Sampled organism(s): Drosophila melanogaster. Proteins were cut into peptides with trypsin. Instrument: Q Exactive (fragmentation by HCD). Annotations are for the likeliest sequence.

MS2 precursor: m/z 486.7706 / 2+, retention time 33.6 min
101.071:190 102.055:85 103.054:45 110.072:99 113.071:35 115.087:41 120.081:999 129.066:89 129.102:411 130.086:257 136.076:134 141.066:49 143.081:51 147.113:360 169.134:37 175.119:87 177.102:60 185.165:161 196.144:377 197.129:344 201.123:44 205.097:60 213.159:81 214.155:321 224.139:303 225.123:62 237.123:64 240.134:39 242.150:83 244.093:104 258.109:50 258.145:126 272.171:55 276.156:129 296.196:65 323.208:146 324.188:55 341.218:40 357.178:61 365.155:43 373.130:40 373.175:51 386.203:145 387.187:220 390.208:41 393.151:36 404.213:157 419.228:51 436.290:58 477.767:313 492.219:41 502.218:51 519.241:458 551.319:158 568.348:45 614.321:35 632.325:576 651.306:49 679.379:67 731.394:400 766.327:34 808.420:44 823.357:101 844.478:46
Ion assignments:
- y5, 632.325
- y4, 519.241
- y1-H2O, 129.102
- y6, 731.394
- y1, 147.113
- a2, 214.155
- p-H2O^2, 477.767
- b2-H2O, 224.139
- y1-NH3, 130.086
- y3-NH3, 387.187
- a1, 101.071
- int. LV-CO, 185.165
- b5-H2O, 551.319
- y3, 404.213
- b3-H2O, 323.208
- y3-H2O, 386.203
- y2, 276.156
- y2-H2O, 258.145
- int. DQ, 244.093
- Imm-E, 102.055
- b2, 242.150
- int. LV, 213.159
- b6-H2O, 679.379
- b2-NH3, 225.123
- int. LDQ, 357.178
- b4-H2O, 436.290
- b3-NH3, 324.188
- y4-NH3, 502.218
- int. QE, 258.109
- y7, 844.478
- b7-H2O, 808.420
- b3, 341.218
Assignment: QLVLDQEK
How sure: high
Also possible: -
PTMs: none
Elemental formula: C42H73N11O15
Mass error: -2.2 ppm
Matched intensity: 63%
From protein: U3 small nucleolar ribonucleoprotein protein MPP10 (Dmel\CG13097, Q9VLK1)
Observed mass: 971.527 Da
Order not fixed by the main ion series: none